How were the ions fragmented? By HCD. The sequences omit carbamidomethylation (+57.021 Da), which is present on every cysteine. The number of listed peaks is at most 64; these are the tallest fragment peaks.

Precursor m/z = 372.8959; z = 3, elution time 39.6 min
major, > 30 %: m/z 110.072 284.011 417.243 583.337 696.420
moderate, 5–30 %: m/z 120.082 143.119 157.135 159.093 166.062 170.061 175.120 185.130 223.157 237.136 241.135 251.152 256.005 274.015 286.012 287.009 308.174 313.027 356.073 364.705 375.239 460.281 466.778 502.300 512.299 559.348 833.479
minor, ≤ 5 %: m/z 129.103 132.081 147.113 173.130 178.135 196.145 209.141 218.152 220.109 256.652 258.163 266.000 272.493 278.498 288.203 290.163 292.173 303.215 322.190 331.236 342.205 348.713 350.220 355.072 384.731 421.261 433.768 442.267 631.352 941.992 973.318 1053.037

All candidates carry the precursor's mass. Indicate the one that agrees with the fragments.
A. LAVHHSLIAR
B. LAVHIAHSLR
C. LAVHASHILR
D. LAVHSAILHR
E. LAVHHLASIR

B. Matches among the b and y ions: 10 for A, 15 for B, 11 for C, 10 for D and 12 for E.

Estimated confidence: confident
Peaks accounted for: H immonium 110.072; a(2)+ 157.135; y(1)+ 175.120; b(2)+ 185.130; int VH-CO 209.141; int HI-CO 223.157; int VH 237.136; int HI 251.152; y(4)++ 256.652; y(7)+++ 278.498; y(2)+ 288.203; y(5)++ 292.173; int AVH 308.174; int HIA 322.190; y(6)++ 348.713; int VHI 350.220; y(3)+ 375.239; y(7)++ 417.243; b(4)+ 421.261; y(8)++ 466.778; y(9)++ 502.300; y(4)+ 512.299; y(5)+ 583.337; y(6)+ 696.420; y(7)+ 833.479